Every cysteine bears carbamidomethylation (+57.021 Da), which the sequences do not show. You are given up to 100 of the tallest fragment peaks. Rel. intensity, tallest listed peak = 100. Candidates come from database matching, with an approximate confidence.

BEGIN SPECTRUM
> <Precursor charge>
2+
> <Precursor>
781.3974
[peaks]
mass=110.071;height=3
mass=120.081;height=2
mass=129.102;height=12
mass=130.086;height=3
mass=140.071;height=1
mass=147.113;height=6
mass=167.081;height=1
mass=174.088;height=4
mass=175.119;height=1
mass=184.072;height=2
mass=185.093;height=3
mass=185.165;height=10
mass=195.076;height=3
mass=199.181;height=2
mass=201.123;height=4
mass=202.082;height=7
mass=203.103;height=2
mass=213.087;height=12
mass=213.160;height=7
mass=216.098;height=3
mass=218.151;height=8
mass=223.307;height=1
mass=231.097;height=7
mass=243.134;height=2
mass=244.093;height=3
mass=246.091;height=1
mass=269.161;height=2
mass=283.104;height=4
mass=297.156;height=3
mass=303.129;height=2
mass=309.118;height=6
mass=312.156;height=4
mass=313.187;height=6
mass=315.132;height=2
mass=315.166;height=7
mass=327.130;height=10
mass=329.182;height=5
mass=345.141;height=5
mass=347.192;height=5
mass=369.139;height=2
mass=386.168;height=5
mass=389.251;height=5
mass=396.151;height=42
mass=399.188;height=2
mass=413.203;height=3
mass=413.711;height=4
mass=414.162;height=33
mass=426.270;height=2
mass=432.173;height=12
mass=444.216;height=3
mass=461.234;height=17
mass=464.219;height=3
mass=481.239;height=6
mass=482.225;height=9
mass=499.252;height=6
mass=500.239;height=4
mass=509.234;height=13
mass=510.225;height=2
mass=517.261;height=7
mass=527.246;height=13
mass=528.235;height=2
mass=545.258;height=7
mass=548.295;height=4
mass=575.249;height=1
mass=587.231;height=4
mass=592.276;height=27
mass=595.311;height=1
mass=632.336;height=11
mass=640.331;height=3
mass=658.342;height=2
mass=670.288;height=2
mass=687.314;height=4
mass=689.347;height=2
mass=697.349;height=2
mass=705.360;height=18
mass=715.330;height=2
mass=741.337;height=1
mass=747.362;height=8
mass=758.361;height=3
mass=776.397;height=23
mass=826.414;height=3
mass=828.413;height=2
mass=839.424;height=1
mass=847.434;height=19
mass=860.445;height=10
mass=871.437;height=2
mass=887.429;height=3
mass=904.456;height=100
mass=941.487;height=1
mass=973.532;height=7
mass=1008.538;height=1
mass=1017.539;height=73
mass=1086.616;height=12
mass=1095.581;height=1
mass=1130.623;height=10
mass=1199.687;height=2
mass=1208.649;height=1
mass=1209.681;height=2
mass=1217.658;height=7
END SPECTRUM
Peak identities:
* 147.113 = y1 +K
* 218.151 = y2 +A
* 347.192 = y3 +E
* 461.234 = y4 +N
* 592.276 = y5 +M
* 705.360 = y6 +I
* 776.397 = y7 +A
* 847.434 = y8 +A
* 904.456 = y9 +G
* 1017.539 = y10 +L
* 1130.623 = y11 +L
* 1217.658 = y12 +S
* 231.097 = b2 +ET
* 345.141 = b3 +N
* 432.173 = b4 +S
* 545.258 = b5 +L
* 658.342 = b6 +L
* 129.102 = y1-18
* 130.086 = y1-17
* 201.123 = y2-17
* 329.182 = y3-18
* 575.249 = y5-17
* 887.429 = y9-17
* 213.087 = b2-18
* 327.130 = b3-18
* 414.162 = b4-18
* 527.246 = b5-18
* 528.235 = b5-17
* 640.331 = b6-18
* 697.349 = b7-18
* 839.424 = b9-18
* 203.103 = a2
* 517.261 = a5
* 174.088 = internal NS-28
* 184.072 = internal NS-18
* 202.082 = internal NS
* 216.098 = internal TN
* 244.093 = internal NE
* 246.091 = internal MN
* 297.156 = internal NSL-18
* 303.129 = internal TNS
* 313.187 = internal LGAA
* 315.132 = internal NEA
* 315.166 = internal NSL
Leading candidate: ETNSLLGAAIMNEAK, secure
PTMs: none
Chemical formula: C65H112N18O24S
Calculated monoisotopic mass: 1560.7818 Da
Error: -1.0 ppm
Backbone bonds with an ion: 13 of 14
Observed mass: 1560.780 Da
Stretches of unproven order: E1-T2

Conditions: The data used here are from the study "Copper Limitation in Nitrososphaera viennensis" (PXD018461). The sample derives from Nitrososphaera viennensis EN76. Experimental condition: strain: EN76; material: cells; treatment: copper limitation (TETA chelator); time: 13 days; extract: TRIzol protein extract. The digesting enzyme was trypsin. Run on Q Exactive Plus. Multiply charged fragments may be listed at their singly charged m/z, since the data were charge-deconvoluted.